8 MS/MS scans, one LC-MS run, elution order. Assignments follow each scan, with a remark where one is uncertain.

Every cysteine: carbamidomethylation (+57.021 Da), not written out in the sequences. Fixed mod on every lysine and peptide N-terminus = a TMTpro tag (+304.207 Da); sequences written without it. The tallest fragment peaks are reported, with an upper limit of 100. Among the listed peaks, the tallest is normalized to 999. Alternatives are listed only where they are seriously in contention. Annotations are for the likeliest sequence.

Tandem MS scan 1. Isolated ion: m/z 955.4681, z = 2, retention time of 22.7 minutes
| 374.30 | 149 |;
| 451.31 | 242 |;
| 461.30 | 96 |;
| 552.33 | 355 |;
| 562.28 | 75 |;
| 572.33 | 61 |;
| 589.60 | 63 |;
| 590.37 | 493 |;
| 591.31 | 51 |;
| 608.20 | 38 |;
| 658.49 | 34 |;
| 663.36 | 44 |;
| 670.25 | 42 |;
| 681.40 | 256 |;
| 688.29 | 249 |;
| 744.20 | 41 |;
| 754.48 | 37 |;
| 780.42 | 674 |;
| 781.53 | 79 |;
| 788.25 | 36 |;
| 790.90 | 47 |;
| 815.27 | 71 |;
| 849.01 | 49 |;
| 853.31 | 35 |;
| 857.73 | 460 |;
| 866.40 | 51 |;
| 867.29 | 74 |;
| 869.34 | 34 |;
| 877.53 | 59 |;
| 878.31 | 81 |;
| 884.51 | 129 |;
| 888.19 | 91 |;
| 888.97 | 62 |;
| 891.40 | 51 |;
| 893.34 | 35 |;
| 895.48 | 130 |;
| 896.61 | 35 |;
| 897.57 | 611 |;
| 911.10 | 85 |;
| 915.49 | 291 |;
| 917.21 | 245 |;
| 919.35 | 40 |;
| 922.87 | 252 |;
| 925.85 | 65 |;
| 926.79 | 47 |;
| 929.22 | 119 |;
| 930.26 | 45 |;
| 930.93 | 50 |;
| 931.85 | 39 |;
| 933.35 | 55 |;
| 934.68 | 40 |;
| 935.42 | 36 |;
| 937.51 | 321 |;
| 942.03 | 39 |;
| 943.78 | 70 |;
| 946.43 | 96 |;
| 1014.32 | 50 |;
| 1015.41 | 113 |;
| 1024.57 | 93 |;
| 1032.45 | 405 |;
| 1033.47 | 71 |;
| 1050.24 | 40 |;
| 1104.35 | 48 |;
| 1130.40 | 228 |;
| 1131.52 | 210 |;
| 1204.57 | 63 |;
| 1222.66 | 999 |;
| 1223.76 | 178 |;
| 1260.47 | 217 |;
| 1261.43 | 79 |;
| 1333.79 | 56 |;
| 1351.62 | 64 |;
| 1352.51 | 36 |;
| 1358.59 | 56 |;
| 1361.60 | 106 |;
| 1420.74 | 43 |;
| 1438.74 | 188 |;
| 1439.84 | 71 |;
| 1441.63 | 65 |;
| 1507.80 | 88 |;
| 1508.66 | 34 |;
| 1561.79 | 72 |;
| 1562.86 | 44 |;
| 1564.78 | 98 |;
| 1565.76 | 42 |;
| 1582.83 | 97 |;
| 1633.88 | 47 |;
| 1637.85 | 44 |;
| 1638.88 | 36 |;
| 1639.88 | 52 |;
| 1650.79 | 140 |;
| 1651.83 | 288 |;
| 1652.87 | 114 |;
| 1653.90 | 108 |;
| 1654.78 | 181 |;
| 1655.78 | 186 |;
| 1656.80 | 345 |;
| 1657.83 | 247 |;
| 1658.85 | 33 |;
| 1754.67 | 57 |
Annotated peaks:
ion	m/z
y1 +K	451.31
y2 +T	552.33
y3 +E	681.40
y4 +V	780.42
y5 +D	895.48
y6 +E	1024.57
y8 +PT	1222.66
y9 +E	1351.62
y10 +S	1438.74
b3 +S(+79.97)SE	688.29
b6 +PTE	1015.41
b7 +D	1130.40
b9 +VE	1358.59
y3-H2O	663.36
y5-H2O	877.53
y8-H2O	1204.57
y10-H2O	1420.74
b2-H3PO4	461.30
b3-H3PO4	590.37
b3-H2O	670.25
b7-H3PO4	1032.45
b9-H3PO4	1260.47
b10-H3PO4	1361.60
b10-H2O	1441.63
parent-H2O^2+	946.43
b3-H3PO4 iso1	591.31
y4 iso1	781.53
y5 iso1	896.61
b7-H3PO4 iso1	1033.47
y8 iso1	1223.76
b9-H3PO4 iso1	1261.43
y9 iso1	1352.51
y10 iso1	1439.84
Matches: {"S(+79.97)SEPTEDVETK": "strong, 95%"}

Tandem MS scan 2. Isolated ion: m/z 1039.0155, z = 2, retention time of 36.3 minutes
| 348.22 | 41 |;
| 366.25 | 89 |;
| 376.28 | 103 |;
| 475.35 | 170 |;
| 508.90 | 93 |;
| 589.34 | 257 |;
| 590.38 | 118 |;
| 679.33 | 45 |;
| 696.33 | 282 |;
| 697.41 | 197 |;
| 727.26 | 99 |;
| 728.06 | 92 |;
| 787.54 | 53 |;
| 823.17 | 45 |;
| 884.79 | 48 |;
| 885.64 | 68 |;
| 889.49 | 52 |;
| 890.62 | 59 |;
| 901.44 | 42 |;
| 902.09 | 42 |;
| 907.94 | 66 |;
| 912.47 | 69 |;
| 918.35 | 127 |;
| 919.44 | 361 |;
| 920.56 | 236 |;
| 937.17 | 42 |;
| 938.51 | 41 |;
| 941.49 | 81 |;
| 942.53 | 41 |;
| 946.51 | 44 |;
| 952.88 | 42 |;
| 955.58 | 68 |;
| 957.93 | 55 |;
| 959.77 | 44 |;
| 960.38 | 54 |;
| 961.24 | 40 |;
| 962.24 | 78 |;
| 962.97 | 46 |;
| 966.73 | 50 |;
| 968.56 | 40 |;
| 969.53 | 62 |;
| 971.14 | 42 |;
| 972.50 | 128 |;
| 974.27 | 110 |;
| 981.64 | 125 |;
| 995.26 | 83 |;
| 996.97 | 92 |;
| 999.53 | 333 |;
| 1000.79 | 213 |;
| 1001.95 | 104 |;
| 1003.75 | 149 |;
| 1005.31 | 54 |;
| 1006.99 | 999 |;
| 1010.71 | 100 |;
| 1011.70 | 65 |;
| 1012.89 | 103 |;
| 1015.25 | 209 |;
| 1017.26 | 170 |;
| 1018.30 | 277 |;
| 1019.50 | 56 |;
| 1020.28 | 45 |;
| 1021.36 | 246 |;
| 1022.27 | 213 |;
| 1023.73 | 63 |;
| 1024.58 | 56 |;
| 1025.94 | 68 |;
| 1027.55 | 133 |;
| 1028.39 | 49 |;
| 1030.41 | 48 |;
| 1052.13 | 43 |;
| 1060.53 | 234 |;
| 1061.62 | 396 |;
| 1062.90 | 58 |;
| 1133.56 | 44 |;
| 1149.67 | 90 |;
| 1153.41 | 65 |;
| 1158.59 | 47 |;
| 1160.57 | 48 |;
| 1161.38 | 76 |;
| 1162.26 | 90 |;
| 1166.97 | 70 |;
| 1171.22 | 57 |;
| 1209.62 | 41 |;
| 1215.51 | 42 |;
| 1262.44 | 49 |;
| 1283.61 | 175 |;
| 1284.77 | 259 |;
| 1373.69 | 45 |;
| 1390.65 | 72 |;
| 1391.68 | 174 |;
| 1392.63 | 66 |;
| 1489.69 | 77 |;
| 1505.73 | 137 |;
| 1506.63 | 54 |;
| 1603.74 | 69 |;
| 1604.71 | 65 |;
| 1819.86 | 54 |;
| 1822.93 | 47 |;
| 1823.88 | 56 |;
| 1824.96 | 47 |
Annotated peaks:
ion	m/z
y6	696.33
y9 +PGS(+79.97)	1017.26
y13	1391.68
b1 +A	376.28
b2 +V	475.35
b3 +N	589.34
b5 +PT	787.54
b6 +M	918.35
b8 +AA	1060.53
y6-NH3	679.33
y9-H3PO4	919.44
y11-H3PO4	1061.62
y13-H2O	1373.69
y14-H3PO4	1390.65
y16-H3PO4	1603.74
b6-NH3	901.44
b7-NH3	972.50
b11-H3PO4	1283.61
a1	348.22
a6	890.62
b3 iso1	590.38
y13 iso1	1392.63
y16-H3PO4 iso1	1604.71
Matches: {"AVNPTMAAPGS(+79.97)PSLSHR": "strong, 95%"}

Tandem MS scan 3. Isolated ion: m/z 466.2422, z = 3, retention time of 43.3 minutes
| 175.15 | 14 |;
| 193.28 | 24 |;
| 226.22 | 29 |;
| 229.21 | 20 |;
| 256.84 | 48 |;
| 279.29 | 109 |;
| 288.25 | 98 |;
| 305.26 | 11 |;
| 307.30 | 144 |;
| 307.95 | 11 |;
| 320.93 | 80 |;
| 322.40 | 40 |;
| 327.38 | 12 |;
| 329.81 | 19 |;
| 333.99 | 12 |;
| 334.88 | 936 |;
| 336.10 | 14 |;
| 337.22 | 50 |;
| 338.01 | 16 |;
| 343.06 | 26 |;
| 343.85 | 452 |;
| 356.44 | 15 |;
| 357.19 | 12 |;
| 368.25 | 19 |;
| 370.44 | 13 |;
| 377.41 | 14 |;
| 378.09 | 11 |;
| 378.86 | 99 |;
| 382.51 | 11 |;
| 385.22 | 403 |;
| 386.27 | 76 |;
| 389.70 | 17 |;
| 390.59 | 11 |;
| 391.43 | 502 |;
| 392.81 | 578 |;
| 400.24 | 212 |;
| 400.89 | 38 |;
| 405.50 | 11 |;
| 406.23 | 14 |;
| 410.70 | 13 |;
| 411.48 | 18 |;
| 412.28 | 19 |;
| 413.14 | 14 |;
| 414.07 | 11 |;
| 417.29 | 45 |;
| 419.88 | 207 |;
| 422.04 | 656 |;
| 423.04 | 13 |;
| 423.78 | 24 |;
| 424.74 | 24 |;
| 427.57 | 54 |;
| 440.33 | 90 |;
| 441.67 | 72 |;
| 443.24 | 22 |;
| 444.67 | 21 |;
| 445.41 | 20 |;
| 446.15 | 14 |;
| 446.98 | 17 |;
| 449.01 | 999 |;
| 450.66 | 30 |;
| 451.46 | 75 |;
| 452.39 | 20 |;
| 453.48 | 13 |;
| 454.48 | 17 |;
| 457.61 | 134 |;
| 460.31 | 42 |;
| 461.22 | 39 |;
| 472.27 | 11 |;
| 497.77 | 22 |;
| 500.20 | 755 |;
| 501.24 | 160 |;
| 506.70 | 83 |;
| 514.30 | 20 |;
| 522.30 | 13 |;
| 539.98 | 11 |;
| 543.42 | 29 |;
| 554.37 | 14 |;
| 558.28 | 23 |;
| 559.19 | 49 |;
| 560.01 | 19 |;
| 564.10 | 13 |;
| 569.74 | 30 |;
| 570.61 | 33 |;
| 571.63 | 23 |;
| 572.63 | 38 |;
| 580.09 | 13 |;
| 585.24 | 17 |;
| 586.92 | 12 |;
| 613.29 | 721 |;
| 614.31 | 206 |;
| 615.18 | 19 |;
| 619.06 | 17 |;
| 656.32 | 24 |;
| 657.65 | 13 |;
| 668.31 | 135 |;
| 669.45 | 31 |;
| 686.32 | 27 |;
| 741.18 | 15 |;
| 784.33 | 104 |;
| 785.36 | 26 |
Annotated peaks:
ion	m/z
y2 +LR	288.25
y3 +P	385.22
y4 +D	500.20
y5 +L	613.29
y5^2+	307.30
y7^2+ +PQ	419.88
b2 +SS(+79.97)	559.19
b3 +P	656.32
b4 +Q	784.33
b4^2+	392.81
b5^2+ +L	449.01
b3-H3PO4	558.28
b4-H3PO4	686.32
b4-H3PO4^2+	343.85
b5-H3PO4^2+	400.24
b5-H2O^2+	440.33
b6-H3PO4^2+	457.61
b6^2+ or b7-H3PO4^2+	506.70
y3 iso1	386.27
y4 iso1	501.24
b2 iso1	560.01
y5 iso1	614.31
b4 iso1	785.36
Matches: {"SS(+79.97)PQLDPLR": "weak, 50%", "S(+79.97)SPQLDPLR": "weak, 45%"}

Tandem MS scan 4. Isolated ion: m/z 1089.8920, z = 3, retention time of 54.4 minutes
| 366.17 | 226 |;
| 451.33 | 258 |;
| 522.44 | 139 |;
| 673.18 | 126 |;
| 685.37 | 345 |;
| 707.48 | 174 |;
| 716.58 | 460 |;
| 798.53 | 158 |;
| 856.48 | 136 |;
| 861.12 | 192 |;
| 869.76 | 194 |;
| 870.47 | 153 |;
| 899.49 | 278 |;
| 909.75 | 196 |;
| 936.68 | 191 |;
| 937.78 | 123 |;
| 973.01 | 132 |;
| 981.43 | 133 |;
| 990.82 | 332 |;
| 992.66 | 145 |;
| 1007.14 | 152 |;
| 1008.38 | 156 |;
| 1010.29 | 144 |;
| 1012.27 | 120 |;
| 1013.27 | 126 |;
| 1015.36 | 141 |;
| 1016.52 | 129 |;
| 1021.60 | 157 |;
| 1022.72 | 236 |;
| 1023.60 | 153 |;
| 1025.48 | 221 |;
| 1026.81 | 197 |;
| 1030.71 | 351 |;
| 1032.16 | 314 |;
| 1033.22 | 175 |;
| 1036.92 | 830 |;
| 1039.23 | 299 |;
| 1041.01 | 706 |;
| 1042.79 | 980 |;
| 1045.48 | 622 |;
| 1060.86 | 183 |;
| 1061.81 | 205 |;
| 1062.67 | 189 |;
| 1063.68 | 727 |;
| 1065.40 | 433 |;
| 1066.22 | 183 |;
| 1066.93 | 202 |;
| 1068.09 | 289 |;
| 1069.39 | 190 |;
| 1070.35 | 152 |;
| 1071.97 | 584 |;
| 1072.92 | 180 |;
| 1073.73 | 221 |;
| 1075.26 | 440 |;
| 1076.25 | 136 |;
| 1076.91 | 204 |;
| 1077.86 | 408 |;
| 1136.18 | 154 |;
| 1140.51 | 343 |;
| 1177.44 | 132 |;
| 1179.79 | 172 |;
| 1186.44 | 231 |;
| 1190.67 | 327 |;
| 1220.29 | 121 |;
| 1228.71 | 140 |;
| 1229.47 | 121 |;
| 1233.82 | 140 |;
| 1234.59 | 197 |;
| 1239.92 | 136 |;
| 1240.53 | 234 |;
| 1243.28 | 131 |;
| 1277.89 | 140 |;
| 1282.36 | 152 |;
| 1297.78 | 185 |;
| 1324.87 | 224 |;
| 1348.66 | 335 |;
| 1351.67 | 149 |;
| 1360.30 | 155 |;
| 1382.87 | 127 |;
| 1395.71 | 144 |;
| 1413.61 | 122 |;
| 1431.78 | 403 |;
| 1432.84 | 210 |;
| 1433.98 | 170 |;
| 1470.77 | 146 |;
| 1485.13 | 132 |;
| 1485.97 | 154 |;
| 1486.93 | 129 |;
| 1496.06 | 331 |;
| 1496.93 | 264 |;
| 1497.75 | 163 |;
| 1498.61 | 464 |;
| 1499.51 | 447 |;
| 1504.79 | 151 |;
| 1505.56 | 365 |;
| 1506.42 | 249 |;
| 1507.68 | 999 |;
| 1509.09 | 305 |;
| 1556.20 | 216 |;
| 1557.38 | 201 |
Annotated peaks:
ion	m/z
y1 +K	451.33
y2 +A	522.44
y3 +Y	685.37
y4 +I	798.53
y5 +T	899.49
y8 +PGH	1190.67
y9 +S	1277.89
y11 +PG	1431.78
y11^2+	716.58
y17^2+	1015.36
y19^2+ +YS	1140.51
y21^2+ +SI	1240.53
y23^2+ +SE	1348.66
b9	1395.71
y24-H3PO4^2+	1382.87
b17-H3PO4^2+	990.82
b17-H2O^2+	1030.71
b20-H3PO4^2+	1136.18
b22-H3PO4^2+	1243.28
b23-H3PO4^2+	1324.87
b24-H3PO4^2+	1360.30
b18-H3PO4^2+ or b17^2+	1039.23
y11 iso1	1432.84
Matches: {"TS(+79.97)SESIYSRPGSSIPGSPGHTIYAK": "very weak, 25%", "TSS(+79.97)ESIYSRPGSSIPGSPGHTIYAK": "very weak, 25%", "TSSESIYS(+79.97)RPGSSIPGSPGHTIYAK": "very weak, 20%", "TSSES(+79.97)IYSRPGSSIPGSPGHTIYAK": "very weak, 15%", "something unlisted": "very weak, 15%"}

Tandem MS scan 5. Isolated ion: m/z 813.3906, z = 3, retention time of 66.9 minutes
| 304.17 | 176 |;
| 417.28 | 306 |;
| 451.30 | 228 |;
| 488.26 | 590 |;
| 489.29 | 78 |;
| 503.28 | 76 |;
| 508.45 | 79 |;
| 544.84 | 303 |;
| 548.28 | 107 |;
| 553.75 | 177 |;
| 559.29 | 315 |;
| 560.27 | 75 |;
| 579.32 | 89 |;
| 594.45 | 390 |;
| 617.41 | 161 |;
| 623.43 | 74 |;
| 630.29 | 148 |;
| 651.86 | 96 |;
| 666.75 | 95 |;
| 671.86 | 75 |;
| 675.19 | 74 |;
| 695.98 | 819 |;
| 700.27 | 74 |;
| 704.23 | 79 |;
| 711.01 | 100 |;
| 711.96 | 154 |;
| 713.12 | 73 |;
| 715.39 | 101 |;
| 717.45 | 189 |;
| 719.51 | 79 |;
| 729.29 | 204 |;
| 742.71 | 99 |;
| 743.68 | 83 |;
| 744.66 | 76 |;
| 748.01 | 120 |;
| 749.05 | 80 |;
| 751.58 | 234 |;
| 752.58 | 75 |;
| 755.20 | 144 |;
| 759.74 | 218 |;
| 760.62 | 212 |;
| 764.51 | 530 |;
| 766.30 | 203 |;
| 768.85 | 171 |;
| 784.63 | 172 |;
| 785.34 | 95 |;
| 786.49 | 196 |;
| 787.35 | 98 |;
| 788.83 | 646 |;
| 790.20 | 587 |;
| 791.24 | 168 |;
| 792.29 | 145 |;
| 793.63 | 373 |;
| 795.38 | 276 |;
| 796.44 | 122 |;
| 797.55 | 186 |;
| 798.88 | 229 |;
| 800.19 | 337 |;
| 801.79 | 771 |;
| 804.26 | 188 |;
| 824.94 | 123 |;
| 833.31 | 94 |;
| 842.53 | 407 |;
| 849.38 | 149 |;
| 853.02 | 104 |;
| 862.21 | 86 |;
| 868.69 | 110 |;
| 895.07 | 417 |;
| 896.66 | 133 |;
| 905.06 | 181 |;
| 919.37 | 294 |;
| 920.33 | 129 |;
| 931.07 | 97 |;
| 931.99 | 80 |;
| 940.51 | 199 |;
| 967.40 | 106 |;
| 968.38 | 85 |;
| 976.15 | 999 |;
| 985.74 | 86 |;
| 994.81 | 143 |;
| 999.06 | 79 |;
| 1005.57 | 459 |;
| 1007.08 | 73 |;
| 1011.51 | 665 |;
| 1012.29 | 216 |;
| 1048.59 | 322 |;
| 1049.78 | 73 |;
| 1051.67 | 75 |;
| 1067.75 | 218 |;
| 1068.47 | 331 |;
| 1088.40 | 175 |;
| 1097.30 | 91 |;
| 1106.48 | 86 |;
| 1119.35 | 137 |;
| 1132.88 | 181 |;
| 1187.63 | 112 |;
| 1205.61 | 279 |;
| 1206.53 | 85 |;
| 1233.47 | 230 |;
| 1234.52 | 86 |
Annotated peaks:
ion	m/z
y1 +K	451.30
y2 +P	548.28
y5 +GQG	790.20
y8^2+ +EPT	559.29
y11^2+ +AMA	695.98
y13^2+ +AQ	795.38
b4	849.38
b6 +AQ	1048.59
b7 +A	1119.35
b12^2+	824.94
b14-H3PO4^2+	868.69
y5 iso1	791.24
b6 iso1	1049.78
Matches: {"M(+15.99)S(+79.97)TEAQAMAEPTGQGPK": "moderate, 75%", "M(+15.99)ST(+79.97)EAQAMAEPTGQGPK": "very weak, 20%"}

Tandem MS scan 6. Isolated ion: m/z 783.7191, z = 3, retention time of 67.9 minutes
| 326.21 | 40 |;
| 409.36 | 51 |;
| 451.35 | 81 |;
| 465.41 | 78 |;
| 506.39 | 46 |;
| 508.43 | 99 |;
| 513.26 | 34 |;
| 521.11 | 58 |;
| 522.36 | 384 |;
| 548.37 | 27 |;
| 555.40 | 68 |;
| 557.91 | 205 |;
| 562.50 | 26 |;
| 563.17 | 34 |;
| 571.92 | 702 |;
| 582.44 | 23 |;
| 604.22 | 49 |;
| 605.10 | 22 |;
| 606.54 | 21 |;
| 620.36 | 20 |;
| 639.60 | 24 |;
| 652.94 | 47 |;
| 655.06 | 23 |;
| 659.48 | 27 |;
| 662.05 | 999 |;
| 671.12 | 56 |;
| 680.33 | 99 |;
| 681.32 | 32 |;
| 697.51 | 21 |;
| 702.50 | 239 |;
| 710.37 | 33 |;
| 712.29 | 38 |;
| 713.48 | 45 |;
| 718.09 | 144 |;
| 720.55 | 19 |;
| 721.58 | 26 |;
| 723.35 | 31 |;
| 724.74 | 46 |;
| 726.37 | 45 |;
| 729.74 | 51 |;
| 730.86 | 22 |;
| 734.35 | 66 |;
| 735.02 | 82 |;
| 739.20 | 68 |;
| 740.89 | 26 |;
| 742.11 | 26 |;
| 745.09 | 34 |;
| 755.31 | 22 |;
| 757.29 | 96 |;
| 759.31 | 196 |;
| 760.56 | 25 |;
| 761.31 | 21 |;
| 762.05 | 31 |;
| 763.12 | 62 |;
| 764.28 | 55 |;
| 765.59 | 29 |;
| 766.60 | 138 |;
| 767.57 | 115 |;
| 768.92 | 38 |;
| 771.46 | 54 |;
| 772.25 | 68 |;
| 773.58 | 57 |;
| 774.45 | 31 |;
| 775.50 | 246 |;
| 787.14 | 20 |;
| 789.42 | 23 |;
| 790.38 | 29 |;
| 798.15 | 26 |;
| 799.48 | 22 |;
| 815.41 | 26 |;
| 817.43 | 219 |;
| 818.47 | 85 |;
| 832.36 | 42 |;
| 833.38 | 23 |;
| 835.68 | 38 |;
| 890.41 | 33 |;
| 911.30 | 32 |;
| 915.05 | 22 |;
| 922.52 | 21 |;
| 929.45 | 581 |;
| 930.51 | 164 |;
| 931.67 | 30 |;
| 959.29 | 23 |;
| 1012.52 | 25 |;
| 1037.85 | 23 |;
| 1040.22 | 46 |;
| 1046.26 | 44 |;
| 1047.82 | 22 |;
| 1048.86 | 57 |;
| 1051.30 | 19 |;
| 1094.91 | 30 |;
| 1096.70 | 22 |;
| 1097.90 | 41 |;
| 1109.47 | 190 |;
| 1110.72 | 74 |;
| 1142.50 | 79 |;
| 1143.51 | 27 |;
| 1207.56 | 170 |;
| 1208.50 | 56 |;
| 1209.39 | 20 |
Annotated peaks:
ion	m/z
y8	832.36
y9 +P	929.45
y11 +PT(+79.97)	1207.56
y14^2+ +PEV	766.60
b3 +LFD	680.33
b4 +H	817.43
b6^2+ +PE	522.36
b7 +V	1142.50
b7^2+	571.92
b10^2+ +PT(+79.97)P	759.31
y10-H3PO4	1012.52
y11-H3PO4	1109.47
b9-H3PO4^2+	662.05
b10-H3PO4^2+	710.37
y14-H3PO4^2+ or y13^2+	718.09
b3 iso1	681.32
b4 iso1	818.47
y8 iso1	833.38
y9 iso1	930.51
b7 iso1	1143.51
y11 iso1	1208.50
Matches: {"LFDHPEVPT(+79.97)PPESASVSR": "very strong, 99%"}

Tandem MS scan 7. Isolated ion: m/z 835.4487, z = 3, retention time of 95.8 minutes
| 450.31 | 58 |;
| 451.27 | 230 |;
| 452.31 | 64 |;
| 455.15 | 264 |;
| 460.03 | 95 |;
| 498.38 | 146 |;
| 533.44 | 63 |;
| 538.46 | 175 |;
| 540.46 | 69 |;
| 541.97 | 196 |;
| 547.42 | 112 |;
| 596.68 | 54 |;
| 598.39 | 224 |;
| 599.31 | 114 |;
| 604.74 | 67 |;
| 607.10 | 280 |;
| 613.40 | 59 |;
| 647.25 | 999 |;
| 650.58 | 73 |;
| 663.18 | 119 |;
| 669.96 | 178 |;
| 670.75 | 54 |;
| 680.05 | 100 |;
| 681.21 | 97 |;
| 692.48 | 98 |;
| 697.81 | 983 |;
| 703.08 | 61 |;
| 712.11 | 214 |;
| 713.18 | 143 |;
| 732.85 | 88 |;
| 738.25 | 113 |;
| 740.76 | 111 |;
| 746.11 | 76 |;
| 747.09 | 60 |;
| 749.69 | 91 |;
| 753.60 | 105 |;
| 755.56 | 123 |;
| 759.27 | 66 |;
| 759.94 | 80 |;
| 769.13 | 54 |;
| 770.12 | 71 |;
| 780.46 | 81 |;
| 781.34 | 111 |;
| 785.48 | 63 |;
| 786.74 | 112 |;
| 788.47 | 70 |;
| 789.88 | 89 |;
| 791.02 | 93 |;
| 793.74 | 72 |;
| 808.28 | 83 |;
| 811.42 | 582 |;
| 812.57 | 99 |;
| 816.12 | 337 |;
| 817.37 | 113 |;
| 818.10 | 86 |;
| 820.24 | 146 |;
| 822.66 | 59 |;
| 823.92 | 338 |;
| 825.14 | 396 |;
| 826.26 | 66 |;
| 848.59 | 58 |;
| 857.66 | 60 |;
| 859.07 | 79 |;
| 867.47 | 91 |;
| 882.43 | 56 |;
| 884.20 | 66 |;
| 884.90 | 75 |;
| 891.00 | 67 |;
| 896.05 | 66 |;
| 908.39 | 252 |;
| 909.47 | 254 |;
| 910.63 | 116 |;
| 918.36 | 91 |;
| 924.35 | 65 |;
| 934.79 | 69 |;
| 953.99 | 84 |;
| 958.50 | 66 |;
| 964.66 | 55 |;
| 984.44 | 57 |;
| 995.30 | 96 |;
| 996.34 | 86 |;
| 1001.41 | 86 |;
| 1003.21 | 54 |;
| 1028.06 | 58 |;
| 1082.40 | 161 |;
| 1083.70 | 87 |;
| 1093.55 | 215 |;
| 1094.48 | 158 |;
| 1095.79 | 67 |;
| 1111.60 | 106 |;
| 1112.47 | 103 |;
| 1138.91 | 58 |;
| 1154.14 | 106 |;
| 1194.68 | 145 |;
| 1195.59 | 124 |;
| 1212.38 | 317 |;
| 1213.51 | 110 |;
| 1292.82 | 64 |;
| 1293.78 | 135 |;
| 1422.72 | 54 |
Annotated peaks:
ion	m/z
y1 +K	451.27
y4 +LCS	811.42
y5 +P	908.39
y6 +S	995.30
y6^2+	498.38
y7 +S	1082.40
y7^2+	541.97
y9^2+ +PI	647.25
y10^2+ +T	697.81
b8	1111.60
b9 +T	1212.38
b9^2+	607.10
b11 +PI	1422.72
b12^2+ +S	755.56
y1 iso1	452.31
y4 iso1	812.57
b9 iso1	1213.51
Matches: {"GLAS(+79.97)PTSITPISSPLCSK": "strong, 90%"}

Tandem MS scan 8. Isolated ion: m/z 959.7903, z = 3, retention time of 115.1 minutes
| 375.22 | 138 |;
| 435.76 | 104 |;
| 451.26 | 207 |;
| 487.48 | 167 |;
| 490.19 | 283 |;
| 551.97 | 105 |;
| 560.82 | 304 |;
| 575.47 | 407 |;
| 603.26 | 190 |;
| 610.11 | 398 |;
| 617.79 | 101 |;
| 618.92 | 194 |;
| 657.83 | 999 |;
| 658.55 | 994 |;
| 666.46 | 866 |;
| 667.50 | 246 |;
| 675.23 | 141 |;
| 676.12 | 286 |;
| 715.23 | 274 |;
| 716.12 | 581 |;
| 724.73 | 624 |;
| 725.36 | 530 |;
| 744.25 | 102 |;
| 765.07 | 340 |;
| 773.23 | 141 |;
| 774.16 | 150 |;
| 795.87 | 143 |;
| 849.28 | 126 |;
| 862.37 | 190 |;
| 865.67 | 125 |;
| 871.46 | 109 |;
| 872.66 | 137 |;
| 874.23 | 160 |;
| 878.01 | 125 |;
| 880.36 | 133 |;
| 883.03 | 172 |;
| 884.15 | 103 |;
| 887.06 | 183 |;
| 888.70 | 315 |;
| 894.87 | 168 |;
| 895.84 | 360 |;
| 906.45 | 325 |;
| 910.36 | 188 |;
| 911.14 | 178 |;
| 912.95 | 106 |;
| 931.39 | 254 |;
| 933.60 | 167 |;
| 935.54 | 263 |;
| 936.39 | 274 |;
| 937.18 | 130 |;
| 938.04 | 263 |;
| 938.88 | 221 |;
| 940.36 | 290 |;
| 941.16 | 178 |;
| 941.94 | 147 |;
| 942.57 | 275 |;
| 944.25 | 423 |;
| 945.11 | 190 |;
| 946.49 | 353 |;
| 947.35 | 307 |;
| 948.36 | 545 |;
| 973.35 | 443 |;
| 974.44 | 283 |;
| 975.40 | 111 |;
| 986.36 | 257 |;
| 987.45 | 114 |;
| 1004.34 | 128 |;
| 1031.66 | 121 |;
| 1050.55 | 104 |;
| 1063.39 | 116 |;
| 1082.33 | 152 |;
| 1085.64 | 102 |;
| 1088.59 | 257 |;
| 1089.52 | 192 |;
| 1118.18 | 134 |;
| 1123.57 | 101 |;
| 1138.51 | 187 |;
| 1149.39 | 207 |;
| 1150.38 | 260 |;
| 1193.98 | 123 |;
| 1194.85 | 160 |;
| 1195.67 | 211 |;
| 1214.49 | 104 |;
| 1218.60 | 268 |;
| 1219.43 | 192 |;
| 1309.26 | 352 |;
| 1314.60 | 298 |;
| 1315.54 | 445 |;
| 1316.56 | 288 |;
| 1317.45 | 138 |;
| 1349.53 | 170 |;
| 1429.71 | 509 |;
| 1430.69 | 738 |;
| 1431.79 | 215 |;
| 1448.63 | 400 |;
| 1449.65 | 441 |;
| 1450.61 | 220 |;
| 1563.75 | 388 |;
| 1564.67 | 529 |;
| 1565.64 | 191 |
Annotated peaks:
ion	m/z
y3 +ISR	375.22
y5 +LD	603.26
y8 +PCI	973.35
y9 +D	1088.59
y11 +PE	1314.60
y11^2+	657.83
y12 +D	1429.71
y12^2+	715.23
y13^2+ +V	765.07
y16^2+ +YSL	946.49
b6	871.46
b7 +D	986.36
b8 +Y	1149.39
b10 +SL	1349.53
b11 +V	1448.63
b11^2+	724.73
b12 +D	1563.75
b14^2+ +PE	895.84
b11-H3PO4^2+	676.12
y4 or b3	490.19
y6 or b11-H2O^2+	716.12
b9-H3PO4 or b18^2+	1138.51
y20^2+ or b19^2+	1194.85
y8 iso1	974.44
b7 iso1	987.45
y9 iso1	1089.52
b11 iso1	1449.65
Matches: {"GAGTS(+79.97)LDYSLVDPEDPCILDISR": "weak, 45%", "GAGT(+79.97)SLDYSLVDPEDPCILDISR": "weak, 40%", "GAGTSLDY(+79.97)SLVDPEDPCILDISR": "very weak, 15%"}

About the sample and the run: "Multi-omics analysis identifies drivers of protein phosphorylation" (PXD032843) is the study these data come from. Sample species: Mus musculus. Sample details: strain: Collaborative Cross strains (mixed in multiplex); material: kidney; treatment: fasted 6 hours; extract: Fe-NTA phosphopeptide enrichment; multiplexed samples: male and female mice of 58 Collaborative Cross strains plus pooled reference. enzyme=trypsin. The spectra were recorded with CID fragmentation. Fragments were measured at unit resolution, so match them within 0.5 m/z.